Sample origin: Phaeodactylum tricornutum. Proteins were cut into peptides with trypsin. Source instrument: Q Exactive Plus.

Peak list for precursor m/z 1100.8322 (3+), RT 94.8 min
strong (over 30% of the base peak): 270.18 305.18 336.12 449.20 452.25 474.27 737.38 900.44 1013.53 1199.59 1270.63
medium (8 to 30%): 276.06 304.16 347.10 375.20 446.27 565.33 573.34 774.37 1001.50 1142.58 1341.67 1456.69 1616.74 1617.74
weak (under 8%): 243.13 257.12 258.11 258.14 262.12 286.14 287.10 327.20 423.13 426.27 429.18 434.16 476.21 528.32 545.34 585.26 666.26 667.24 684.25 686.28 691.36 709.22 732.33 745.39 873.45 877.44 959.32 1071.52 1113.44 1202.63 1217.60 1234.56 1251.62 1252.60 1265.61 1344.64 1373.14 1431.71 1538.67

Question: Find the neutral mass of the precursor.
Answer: In daltons, 3299.475, from (m/z − 1.00728) × 3.

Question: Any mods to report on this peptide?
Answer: Reportable modification: yes; carbamidomethylation on C17 and carbamidomethylation on D25.

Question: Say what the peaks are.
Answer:
* 305.18 = y3
* 452.25 = y4
* 565.33 = y5
* 737.38 = y6
* 900.44 = y7
* 1013.53 = y8
* 1142.58 = y9
* 1199.59 = y10
* 1270.63 = y11
* 1341.67 = y12
* 1456.69 = y13
* 1616.74 = y14
* 270.18 = b3
* 474.27 = b5
* 573.34 = b6
* 745.39 = b8
* 873.45 = b9
* 1001.50 = b10
* 1251.62 = b12
* 1071.52 = b11-NH3
* 1234.56 = b12-NH3
* 446.27 = a5
* 545.34 = a6
* 243.13 = int(EL)
* 257.12 = int(QQ)
* 258.11 = int(DAA)
* 258.14 = int(D(+57.02)L-CO)
* 262.12 = int(NF)
* 276.06 = int(C(+57.02)D)
* 286.14 = int(D(+57.02)L)
* 287.10 = int(GDN)
* 304.16 = int(VFG)
* 336.12 = int(YD(+57.02))
* 347.10 = int(C(+57.02)DA)
* 375.20 = int(AVFG)
* 423.13 = int(FC(+57.02)D)
* 429.18 = int(GDQQ)
* 449.20 = int(LYD(+57.02))
* 1617.74 = y14 M+1

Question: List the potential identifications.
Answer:
* VAVFGVGDQQSYGDNFC(+57.02)DAAGELYD(+57.02)LFSAK | 90%

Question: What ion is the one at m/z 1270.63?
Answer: You are looking at y11 at m/z 1270.63, which corresponds to the last 11 residues (AGELYDLFSAK), charge 1+.